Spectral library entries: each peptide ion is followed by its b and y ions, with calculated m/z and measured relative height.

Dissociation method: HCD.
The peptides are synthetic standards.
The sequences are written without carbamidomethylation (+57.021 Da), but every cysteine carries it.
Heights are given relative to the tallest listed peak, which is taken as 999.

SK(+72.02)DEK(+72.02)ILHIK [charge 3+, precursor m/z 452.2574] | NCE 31
147.113	999	y1
255.674	30	y4(2+)
260.197	164	y2
288.155	286	b2
312.216	32	y5(2+)
366.674	32	b5(2+)
397.256	221	y3
403.182	171	b3
412.274	80	y6(2+)
476.795	31	y7(2+)
510.340	382	y4
532.225	143	b4
534.308	182	y8(2+)
548.288	9	b8(2+)
604.830	14	b9(2+)
623.424	270	y5
634.366	45	y9(2+)
732.341	28	b5
823.540	97	y6
845.425	13	b6
952.583	18	y7
958.509	4	b7
1095.568	3	b8

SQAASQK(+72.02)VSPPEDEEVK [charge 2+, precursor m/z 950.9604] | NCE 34
147.113	63	y1
216.098	58	b2
573.263	767	b6
773.379	633	b7
872.447	395	b8
1029.474	687	y9
1128.542	625	y10
1328.658	999	y11

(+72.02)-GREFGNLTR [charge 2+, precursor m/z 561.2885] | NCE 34
130.050	143	b1
175.119	999	y1
276.167	46	y2
286.151	157	b2
389.251	43	y3
415.194	82	b3
474.233	70	b8(2+)
503.294	71	y4
560.315	317	y5
562.262	67	b4
707.383	346	y6
733.326	443	b6
836.426	375	y7
846.410	260	b7
947.458	185	b8

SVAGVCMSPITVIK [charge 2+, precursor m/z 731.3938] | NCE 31
147.113	556	y1
187.108	999	b2
258.145	285	b3
260.197	139	y2
315.166	629	b4
359.265	38	y3
414.235	64	b5
460.313	118	y4
524.780	85	y9(2+)
574.265	34	b6
574.314	59	y10(2+)
670.450	179	y6
757.482	290	y7
792.338	118	b8
888.522	316	y8
889.391	5	b9
1048.553	558	y9
1147.621	78	y10
1202.591	25	b12
1204.643	236	y11
1275.680	45	y12

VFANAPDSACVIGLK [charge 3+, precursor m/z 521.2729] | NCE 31
147.113	602	y1
215.655	8	y4(2+)
247.144	486	b2
260.197	183	y2
265.189	21	y5(2+)
317.218	700	y3
318.181	136	b3
345.204	252	y6(2+)
380.723	19	y7(2+)
430.302	541	y4
432.224	126	b4
481.752	9	y9(2+)
503.261	999	b5
529.371	375	y5
530.279	310	y10(2+)
565.797	28	y11(2+)
600.314	22	b6
658.337	16	y13(2+)
689.401	869	y6
715.341	44	b7
760.439	206	y7
802.373	40	b8
847.471	296	y8
873.410	47	b9
962.498	261	y9
1033.441	43	b10
1059.550	101	y10
1130.587	11	y11

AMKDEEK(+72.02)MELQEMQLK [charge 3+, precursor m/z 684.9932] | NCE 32
147.113	475	y1
203.085	180	b2
260.197	199	y2
331.180	158	b3
388.255	341	y3
388.702	25	y6(2+)
445.244	90	y7(2+)
446.207	41	b4
452.708	310	b7(2+)
518.228	8	b8(2+)
519.296	556	y4
575.249	115	b5
582.749	9	b9(2+)
648.339	552	y5
703.321	107	b11(2+)
704.292	187	b6
776.397	999	y6
804.386	38	y12(2+)
833.362	98	b13(2+)
889.481	551	y7
904.408	623	b7
925.947	75	y14(2+)
953.933	33	b15(2+)
1018.524	369	y8
1035.448	203	b8
1149.564	231	y9
1164.491	278	b9
1277.575	56	b10
1405.634	13	b11
1722.792	19	y13

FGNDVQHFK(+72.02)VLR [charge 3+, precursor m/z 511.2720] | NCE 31
175.119	367	y1
194.139	3	y3(2+)
205.097	503	b2
288.203	160	y2
294.197	17	y4(2+)
319.140	57	b3
367.732	28	y5(2+)
387.271	219	y3
399.680	6	b7(2+)
434.167	70	b4
436.261	344	y6(2+)
500.290	99	y7(2+)
533.235	8	b5
549.825	236	y8(2+)
573.272	10	b9(2+)
587.388	315	y4
607.338	283	y9(2+)
622.807	2	b10(2+)
661.294	20	b6
664.359	376	y10(2+)
692.870	999	y11(2+)
734.456	519	y5
798.353	42	b7
871.515	534	y6
945.421	4	b8
999.573	339	y7
1098.642	31	y8
1213.669	11	y9

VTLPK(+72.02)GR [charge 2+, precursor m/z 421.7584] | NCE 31
175.119	144	y1
201.123	229	b2
232.140	35	y2
265.158	403	y4(2+)
306.192	1	b5(2+)
314.207	16	b3
321.700	182	y5(2+)
334.703	2	b6(2+)
411.260	12	b4
432.257	48	y3
529.309	999	y4
642.393	379	y5
743.441	185	y6

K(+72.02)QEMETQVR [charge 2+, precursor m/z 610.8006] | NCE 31
175.119	629	y1
252.150	50	y4(2+)
274.187	63	y2
295.136	149	b4(2+)
329.182	635	b2
402.246	57	y3
458.225	192	b3
503.294	130	y4
589.265	71	b4
632.336	245	y5
763.377	378	y6
819.355	28	b6
892.419	999	y7
1020.478	518	y8
1046.482	14	b8

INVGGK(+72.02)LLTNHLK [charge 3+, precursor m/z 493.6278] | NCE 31
147.113	697	y1
228.134	999	b2
260.197	255	y2
306.677	9	y5(2+)
327.203	84	b3
363.219	46	y6(2+)
384.224	15	b4
397.256	130	y3
419.761	60	y7(2+)
434.269	19	b8(2+)
511.299	233	y4
519.819	44	y8(2+)
548.330	135	y9(2+)
576.840	522	y10(2+)
610.343	31	b11(2+)
612.346	715	y5
626.375	299	y11(2+)
641.362	37	b6
683.396	94	y12(2+)
725.430	707	y6
754.446	36	b7
838.515	450	y7
1038.631	44	y8
1095.652	77	y9
1152.674	248	y10

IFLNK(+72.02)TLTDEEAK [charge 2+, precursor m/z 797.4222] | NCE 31
147.113	185	y1
218.150	219	y2
261.160	999	b2
347.193	117	y3
374.244	103	b3
395.229	10	b6(2+)
403.201	30	y7(2+)
476.235	107	y4
488.287	55	b4
553.782	63	y9(2+)
591.262	83	y5
610.804	36	y10(2+)
667.346	18	y11(2+)
688.403	37	b5
688.851	10	b11(2+)
692.310	177	y6
740.880	4	y12(2+)
789.451	29	b6
805.394	304	y7
906.441	584	y8
1106.558	237	y9
1220.600	330	y10
1247.652	2	b10
1333.685	222	y11
1376.694	4	b11
1447.731	4	b12
1480.753	14	y12

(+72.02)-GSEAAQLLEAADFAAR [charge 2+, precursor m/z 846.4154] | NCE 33
175.119	773	y1
217.082	158	b2
346.124	498	b3
417.162	999	b4
464.262	243	y4
488.199	497	b5
579.289	177	y5
721.363	223	y7
729.341	206	b7
850.405	202	y8
963.489	356	y9

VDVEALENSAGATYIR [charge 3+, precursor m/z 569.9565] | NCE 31
175.119	243	y1
215.103	309	b2
276.661	16	y4(2+)
288.203	73	y2
312.179	20	y5(2+)
314.171	237	b3
443.214	142	b4
451.266	156	y3
476.746	3	y9(2+)
514.251	119	b5
552.314	389	y4
623.351	171	y5
627.335	75	b6
633.328	1	y12(2+)
680.373	999	y6
747.383	4	y14(2+)
751.410	294	y7
756.377	71	b7
838.442	111	y8
870.420	25	b8
952.485	88	y9
957.452	31	b9
1028.490	5	b10
1081.527	57	y10
1194.611	20	y11
1265.648	5	y12

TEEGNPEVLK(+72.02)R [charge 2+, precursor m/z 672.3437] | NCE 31
175.119	167	y1
231.098	391	b2
360.140	88	b3
375.235	88	y2
407.245	218	y6(2+)
417.162	50	b4
464.267	5	y7(2+)
488.319	146	y3
531.205	52	b5
557.299	8	y9(2+)
587.388	126	y4
716.430	74	y5
757.300	3	b7
813.483	999	y6
856.368	4	b8
927.526	90	y7
984.547	233	y8
1113.590	201	y9
1169.568	4	b10
1242.632	5	y10